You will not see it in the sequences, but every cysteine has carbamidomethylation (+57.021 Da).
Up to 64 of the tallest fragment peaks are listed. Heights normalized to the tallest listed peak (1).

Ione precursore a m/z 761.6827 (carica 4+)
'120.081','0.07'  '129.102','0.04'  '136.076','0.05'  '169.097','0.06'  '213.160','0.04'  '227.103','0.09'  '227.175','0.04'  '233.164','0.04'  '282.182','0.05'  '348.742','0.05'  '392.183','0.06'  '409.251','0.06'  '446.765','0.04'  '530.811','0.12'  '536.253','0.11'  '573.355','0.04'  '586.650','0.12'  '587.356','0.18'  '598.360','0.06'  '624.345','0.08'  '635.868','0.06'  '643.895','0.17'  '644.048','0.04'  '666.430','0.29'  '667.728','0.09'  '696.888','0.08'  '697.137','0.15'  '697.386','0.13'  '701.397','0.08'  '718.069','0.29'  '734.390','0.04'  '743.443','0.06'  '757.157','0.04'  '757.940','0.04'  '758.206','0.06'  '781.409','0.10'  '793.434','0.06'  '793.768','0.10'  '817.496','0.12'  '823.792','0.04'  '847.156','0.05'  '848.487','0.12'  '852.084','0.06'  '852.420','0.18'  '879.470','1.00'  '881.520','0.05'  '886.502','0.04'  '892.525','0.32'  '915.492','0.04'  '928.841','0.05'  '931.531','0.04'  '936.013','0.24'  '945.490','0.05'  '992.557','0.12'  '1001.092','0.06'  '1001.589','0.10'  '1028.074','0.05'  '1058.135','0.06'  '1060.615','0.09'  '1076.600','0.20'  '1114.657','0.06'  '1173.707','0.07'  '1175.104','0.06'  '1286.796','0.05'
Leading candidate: VTRPLVPEPAILPVCAARLAGSLATDLSR (fairly high, 90%)
Monoisotopic mass: 3042.7012 Da
Precursor mass error: +0.2 ppm
Neutral mass: 3042.702 Da
Residues whose order the peaks leave open: V1-V6, P7-E8, P13-V14, A16-R29
Ion assignments:
'120.081','0.07'[n/a]  '129.102','0.04'[n/a]  '136.076','0.05'[n/a]  '169.097','0.06'[int(PA)]  '213.160','0.04'[int(LV)]  '227.103','0.09'[int(PE)]  '227.175','0.04'[int(IL)]  '233.164','0.04'[n/a]  '282.182','0.05'[int(PAI)]  '348.742','0.05'[n/a]  '392.183','0.06'[n/a]  '409.251','0.06'[n/a]  '446.765','0.04'[b8++]  '530.811','0.12'[b10++]  '536.253','0.11'[n/a]  '573.355','0.04'[n/a]  '586.650','0.12'[y17+++]  '587.356','0.18'[b11++]  '598.360','0.06'[n/a]  '624.345','0.08'[y18+++]  '635.868','0.06'[n/a]  '643.895','0.17'[b12++]  '644.048','0.04'[n/a]  '666.430','0.29'[b6]  '667.728','0.09'[n/a]  '696.888','0.08'[n/a]  '697.137','0.15'[n/a]  '697.386','0.13'[n/a]  '701.397','0.08'[y14++]  '718.069','0.29'[y21+++]  '734.390','0.04'[n/a]  '743.443','0.06'[n/a]  '757.157','0.04'[n/a]  '757.940','0.04'[n/a]  '758.206','0.06'[n/a]  '781.409','0.10'[y15++]  '793.434','0.06'[y23+++]  '793.768','0.10'[y23+++ iso1]  '817.496','0.12'[n/a]  '823.792','0.04'[n/a]  '847.156','0.05'[n/a]  '848.487','0.12'[b16-H2O++]  '852.084','0.06'[n/a]  '852.420','0.18'[n/a]  '879.470','1.00'[y17++]  '881.520','0.05'[n/a]  '886.502','0.04'[n/a]  '892.525','0.32'[b8]  '915.492','0.04'[n/a]  '928.841','0.05'[n/a]  '931.531','0.04'[n/a]  '936.013','0.24'[y18++]  '945.490','0.05'[n/a]  '992.557','0.12'[y19++]  '1001.092','0.06'[n/a]  '1001.589','0.10'[n/a]  '1028.074','0.05'[y20++]  '1058.135','0.06'[n/a]  '1060.615','0.09'[b10]  '1076.600','0.20'[y21++]  '1114.657','0.06'[n/a]  '1173.707','0.07'[b11]  '1175.104','0.06'[n/a]  '1286.796','0.05'[b12]

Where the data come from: Spectra were acquired by HCD fragmentation. Material: synthetic peptides.